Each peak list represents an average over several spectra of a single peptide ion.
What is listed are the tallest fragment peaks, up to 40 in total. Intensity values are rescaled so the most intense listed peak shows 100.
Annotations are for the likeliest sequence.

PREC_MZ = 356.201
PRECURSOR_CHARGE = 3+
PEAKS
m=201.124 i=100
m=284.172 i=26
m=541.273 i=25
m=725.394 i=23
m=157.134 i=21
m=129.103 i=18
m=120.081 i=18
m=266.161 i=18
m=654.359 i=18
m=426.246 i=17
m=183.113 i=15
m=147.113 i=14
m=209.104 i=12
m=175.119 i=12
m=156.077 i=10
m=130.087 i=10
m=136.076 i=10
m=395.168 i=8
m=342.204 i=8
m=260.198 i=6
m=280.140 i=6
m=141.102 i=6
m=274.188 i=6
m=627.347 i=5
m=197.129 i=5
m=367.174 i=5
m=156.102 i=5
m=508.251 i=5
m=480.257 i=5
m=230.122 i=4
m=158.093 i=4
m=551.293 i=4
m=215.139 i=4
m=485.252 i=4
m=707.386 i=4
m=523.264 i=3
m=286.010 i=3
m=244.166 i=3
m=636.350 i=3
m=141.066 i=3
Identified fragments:
129.103 → y1-H2O
130.087 → y1-NH3
147.113 → y1
201.124 → a2
209.104 → AH internal
266.161 → y2-H2O
280.140 → AAH internal
284.172 → y2
342.204 → b3
395.168 → DAAH internal
426.246 → y4
523.264 → y5-H2O
541.273 → y5
636.350 → y6-H2O
654.359 → y6
707.386 → y7-H2O
725.394 → y7
Top hit: IDLALDAAHK 99%
Mods: none | Chemical formula: C47H79N13O15 | Theoretical neutral mass: 1065.5819 Da | Bond coverage: 6 of 9 | Source protein: Aldehyde dehydrogenase B (aldB, P37685) | Location: 64-73

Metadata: Taxonomy: Escherichia coli. Fragment ions were generated by HCD.